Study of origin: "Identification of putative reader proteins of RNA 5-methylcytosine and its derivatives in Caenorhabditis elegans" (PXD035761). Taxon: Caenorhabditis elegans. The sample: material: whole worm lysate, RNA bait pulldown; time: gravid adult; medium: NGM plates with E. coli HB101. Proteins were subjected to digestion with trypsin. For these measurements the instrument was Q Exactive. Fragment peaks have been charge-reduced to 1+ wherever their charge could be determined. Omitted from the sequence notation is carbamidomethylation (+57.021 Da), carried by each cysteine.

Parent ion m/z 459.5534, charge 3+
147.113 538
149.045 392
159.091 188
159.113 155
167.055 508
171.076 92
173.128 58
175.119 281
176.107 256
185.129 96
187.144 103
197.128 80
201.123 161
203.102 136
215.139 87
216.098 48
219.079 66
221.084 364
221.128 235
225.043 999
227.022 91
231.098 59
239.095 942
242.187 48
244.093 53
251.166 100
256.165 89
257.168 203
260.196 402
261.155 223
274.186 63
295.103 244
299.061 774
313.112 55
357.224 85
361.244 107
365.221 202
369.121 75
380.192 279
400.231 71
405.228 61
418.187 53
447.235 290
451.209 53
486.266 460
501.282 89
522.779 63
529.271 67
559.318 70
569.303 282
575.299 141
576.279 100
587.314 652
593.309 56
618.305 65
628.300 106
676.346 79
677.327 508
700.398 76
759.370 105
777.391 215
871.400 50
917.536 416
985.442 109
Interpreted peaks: y1 at 147.113; a2 at 216.098; y2-H2O at 242.187; b2 at 244.093; y2 at 260.196; y5 at 618.305; b5 at 628.300
Suggested sequence: DQRLDMENDIK
Confidence: 90%
Mods: none | Calculated mass: 1375.6402 Da | Error: -1.3 ppm | Source protein: SANT domain-containing protein (ada-2, Q19953) | Observed mass: 1375.638 Da